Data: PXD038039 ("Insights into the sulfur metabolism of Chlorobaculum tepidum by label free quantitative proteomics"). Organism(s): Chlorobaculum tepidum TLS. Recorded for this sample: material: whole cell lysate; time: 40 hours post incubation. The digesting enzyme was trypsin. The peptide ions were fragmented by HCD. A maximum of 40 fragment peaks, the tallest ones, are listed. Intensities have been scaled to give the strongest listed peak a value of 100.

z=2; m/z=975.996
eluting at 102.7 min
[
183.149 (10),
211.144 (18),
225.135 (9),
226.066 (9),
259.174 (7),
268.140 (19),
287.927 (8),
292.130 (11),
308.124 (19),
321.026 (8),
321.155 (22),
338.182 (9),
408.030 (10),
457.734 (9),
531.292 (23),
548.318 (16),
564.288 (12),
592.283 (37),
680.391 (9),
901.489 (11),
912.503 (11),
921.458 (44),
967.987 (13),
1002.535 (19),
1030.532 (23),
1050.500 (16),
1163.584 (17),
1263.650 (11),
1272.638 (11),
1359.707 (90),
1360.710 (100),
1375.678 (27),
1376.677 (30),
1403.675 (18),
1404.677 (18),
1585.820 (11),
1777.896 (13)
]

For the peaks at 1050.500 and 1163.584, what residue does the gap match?
The match is leucine or isoleucine (L/I): gap 113.084, residue mass 113.084.

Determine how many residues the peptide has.
Peptide length = 17 residues.

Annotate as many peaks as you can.
1360.710	y(12) isotope
1359.707	y(12)
921.458	y(8)
592.283	b(5)
1376.677	a(13) isotope
1375.678	a(13)
531.292	y(4)-NH3
1030.532	b(9)
321.155	y(2)-NH3
308.124	b(3)
1002.535	a(9)
1404.677	b(13) isotope
1403.675	b(13)
211.144	internal PI
1163.584	y(10)
1050.500	y(9)
548.318	y(4)
564.288	a(5)
292.130	internal YQ
901.489	b(8)
1272.638	b(12)
183.149	internal PI-CO
338.182	y(2)

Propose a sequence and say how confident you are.
1. SGYQRPVIEGGQMPIYR: 99%

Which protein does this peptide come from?
Large ribosomal subunit protein uL15 (rplO, Q8KAJ0), residues 42 to 58.